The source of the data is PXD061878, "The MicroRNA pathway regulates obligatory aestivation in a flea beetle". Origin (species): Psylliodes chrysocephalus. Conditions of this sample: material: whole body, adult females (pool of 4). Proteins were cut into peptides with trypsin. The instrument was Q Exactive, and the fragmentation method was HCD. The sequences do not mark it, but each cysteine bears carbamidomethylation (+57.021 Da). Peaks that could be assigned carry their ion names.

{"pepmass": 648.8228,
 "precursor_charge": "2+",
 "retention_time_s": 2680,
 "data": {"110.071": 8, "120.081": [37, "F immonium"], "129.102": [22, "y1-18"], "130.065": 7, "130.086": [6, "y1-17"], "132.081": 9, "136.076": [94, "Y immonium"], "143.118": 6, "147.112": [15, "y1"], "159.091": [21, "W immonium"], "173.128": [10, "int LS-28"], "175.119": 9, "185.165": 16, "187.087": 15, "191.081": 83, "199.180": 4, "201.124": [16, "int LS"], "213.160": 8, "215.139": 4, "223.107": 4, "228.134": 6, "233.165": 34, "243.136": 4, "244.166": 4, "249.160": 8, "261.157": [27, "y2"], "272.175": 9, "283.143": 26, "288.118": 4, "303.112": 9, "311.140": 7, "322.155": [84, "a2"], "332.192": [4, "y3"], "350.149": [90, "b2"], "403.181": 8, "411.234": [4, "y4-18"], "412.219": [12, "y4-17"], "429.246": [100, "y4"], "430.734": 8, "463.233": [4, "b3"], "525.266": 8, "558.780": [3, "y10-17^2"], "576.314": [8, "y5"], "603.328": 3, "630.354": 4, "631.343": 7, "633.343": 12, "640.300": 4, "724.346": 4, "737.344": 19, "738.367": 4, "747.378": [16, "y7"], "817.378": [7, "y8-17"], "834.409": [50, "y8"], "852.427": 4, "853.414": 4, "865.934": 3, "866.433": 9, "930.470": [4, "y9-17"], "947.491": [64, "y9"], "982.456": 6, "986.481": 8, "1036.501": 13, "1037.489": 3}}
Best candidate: YWLSNGFPANK - very high, 99%
Modified residues: none
Precursor error: +0.9 ppm
Matched intensity: 63%
Bonds covered: 8 of 10
Source protein: GH18 domain-containing protein (PSYICH_LOCUS14918, A0A9P0D5I4)
Precursor neutral mass: 1295.631 Da